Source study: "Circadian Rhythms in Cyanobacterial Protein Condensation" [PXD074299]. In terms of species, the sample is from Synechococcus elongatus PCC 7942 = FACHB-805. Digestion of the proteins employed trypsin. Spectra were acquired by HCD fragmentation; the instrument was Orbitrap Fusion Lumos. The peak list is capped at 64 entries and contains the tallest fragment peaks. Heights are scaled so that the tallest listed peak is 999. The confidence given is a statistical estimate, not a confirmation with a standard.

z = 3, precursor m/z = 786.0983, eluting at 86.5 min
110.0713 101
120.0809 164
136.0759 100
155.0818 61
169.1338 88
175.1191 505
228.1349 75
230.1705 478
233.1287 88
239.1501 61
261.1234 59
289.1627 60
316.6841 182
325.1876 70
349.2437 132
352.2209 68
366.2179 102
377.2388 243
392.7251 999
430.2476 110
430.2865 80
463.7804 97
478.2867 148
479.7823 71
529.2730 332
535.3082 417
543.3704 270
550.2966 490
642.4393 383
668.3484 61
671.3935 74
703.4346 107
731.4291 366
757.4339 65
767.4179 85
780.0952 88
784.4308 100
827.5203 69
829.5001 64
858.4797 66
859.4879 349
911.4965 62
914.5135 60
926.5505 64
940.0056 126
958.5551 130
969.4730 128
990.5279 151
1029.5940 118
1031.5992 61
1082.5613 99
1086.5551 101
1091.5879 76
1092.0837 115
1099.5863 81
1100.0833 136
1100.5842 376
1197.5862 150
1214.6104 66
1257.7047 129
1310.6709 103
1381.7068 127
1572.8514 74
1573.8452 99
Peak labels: 175.1191 -> y1 +R; 529.2730 -> y5; 392.7251 -> y7(2+) +VR; 1099.5863 -> y10 +LSD; 550.2966 -> y10(2+); 1214.6104 -> y11 +D; 911.4965 -> y17(2+); 940.0056 -> y18(2+) +G; 990.5279 -> y19(2+) +T; 377.2388 -> b1 +[TMT6plex]-F; 478.2867 -> b2 +T; 535.3082 -> b3 +G; 731.4291 -> b5 +PV; 859.4879 -> b6 +Q; 958.5551 -> b7 +V; 1029.5940 -> b8 +A; 1257.7047 -> b10 +ID; 1572.8514 -> b13 +LSD; 914.5135 -> b15(2+) +VR; 1091.5879 -> b19(2+); 668.3484 -> y6-17; 767.4179 -> y7-17; 969.4730 -> y9-17; 1082.5613 -> y10-17; 1197.5862 -> y11-17; 1310.6709 -> y12-17; 1381.7068 -> y13-17; 349.2437 -> a1; 703.4346 -> a5; 780.0952 -> precursor-18(3+); 155.0818 -> int GP; 228.1349 -> int VQ; 325.1876 -> int PVQ; 120.0809 -> immonium F; 230.1705 -> tag ion; 1092.0837 -> b19(2+)+i; 1573.8452 -> b13+i
Top candidate: [TMT6plex]-FTGPVQVAIDLSDVRPAGER
Est. probability: 99%
Close rivals: n/a
Mods: a TMT 6/10/11-plex tag on the N-terminus; Chemical formula: C101[13C]4H171N28[15N]O32; Calculated monoisotopic mass: 2355.2749 Da; Explained intensity: 70%